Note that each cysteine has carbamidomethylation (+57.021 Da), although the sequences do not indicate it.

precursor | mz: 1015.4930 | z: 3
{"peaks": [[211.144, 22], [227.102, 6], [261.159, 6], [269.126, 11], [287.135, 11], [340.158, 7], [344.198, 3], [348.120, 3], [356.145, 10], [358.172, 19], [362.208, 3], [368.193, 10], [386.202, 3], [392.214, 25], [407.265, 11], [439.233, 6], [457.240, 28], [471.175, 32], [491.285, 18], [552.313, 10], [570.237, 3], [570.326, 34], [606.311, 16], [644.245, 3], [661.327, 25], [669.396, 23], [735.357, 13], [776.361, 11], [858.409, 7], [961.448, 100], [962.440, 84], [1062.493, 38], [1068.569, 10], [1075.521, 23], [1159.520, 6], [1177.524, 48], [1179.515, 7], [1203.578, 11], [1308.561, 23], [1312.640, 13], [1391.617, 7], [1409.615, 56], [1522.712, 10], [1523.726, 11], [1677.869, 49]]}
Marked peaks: [(211.144, "internal PL"), (227.102, "internal EP"), (269.126, "b(4)-H2O+"), (287.135, "b(4)+"), (340.158, "b(5)-H2O+"), (348.120, "internal TMD"), (356.145, "internal PEE"), (358.172, "b(5)+"), (392.214, "y(4)+"), (439.233, "b(6)-H2O+"), (457.240, "b(6)+"), (471.175, "internal PEED"), (491.285, "y(5)+"), (552.313, "b(7)-H2O+"), (570.237, "internal PEEDV"), (570.326, "b(7)+"), (606.311, "y(6)+"), (669.396, "b(8)+"), (735.357, "y(7)+"), (858.409, "y(16)-NH3++"), (961.448, "y(9)+"), (1062.493, "y(10)+"), (1068.569, "b(12)+"), (1159.520, "y(11)-H2O+"), (1177.524, "y(11)+"), (1308.561, "y(12)+"), (1312.640, "b(14)+"), (1391.617, "y(13)-H2O+"), (1409.615, "y(13)+"), (1522.712, "y(14)+"), (1523.726, "y(14)+ M+1")]
Leading candidate: AGASAVLVADNVDEPLITMDTPEEDVSSAK - confident
Molecular formula: C128H210N32O51S | Precursor mass error: +0.9 ppm | Intensity explained: 71% | Stretches of unproven order: A1-S4, A9-V12, D13-E14, P15-L16, P22-E23, S27-K30

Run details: Organism of origin: Arabidopsis thaliana. Recorded for this sample: strain: Col-0; material: roots; treatment: naphthyl acetic acid; dose: 5 µM; time: 3 days after treatment (17 days growth); medium: 0.3x Murashige and Skoog, 1% sucrose, liquid; extract: anti-GFP co-immunoprecipitation of crosslinked microsomes. The digest was prepared with trypsin. The spectra were recorded on Q Exactive.